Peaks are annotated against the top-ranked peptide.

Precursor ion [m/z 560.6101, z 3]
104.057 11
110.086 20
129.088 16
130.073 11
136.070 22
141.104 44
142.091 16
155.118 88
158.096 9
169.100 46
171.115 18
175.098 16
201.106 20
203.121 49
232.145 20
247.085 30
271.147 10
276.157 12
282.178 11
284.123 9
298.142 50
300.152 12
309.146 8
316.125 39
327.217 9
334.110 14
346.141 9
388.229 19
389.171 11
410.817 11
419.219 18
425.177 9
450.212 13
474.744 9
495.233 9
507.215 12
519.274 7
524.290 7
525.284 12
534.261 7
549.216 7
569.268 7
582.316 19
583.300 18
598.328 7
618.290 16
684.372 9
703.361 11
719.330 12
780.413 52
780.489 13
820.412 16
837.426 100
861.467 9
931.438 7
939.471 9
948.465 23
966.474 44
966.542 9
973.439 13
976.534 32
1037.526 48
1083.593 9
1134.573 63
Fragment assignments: y1-NH3 = 158.10 | a2 = 203.12 | y2 = 232.15 | int(EGP) = 284.12 | b3 = 346.14 | y4 = 388.23 | y9++ = 419.22 | int(PTGHG) = 450.21 | y10-H2O++ = 474.74 | y5 = 525.28 | y6 = 582.32 | y8 = 780.41 | y9-NH3 = 820.41 | y9 = 837.43 | y10-H2O = 948.47 | y10 = 966.47 | y11 = 1037.53 | y12 = 1134.57
First choice: VMDSLPAEGPTGHGVGR (firm)
Mods: none
Elemental formula: C70H114N22O24S
Theoretical neutral mass: 1678.8097 Da
Mass error: -0.7 ppm
Intensity explained: 40%
Bonds covered: 10 of 16
From protein: Phosphoglucosamine mutase (glmM, Q8NST4)
Location: 134-150
Protein's organism: Corynebacterium glutamicum
Observed mass: 1678.808 Da

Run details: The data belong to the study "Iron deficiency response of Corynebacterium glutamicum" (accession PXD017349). Sample: Corynebacterium glutamicum ATCC 13032. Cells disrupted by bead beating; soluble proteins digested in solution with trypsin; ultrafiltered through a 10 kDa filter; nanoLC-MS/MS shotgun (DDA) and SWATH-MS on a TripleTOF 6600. Conditions of this sample: strain: ATCC 13032; genotype: wild type; material: cells; medium: glucose minimal medium; time: late exponential phase; treatment: regular iron; dose: 36 µM iron. Enzyme used for proteolysis: trypsin. The peptides were measured on TripleTOF 6600.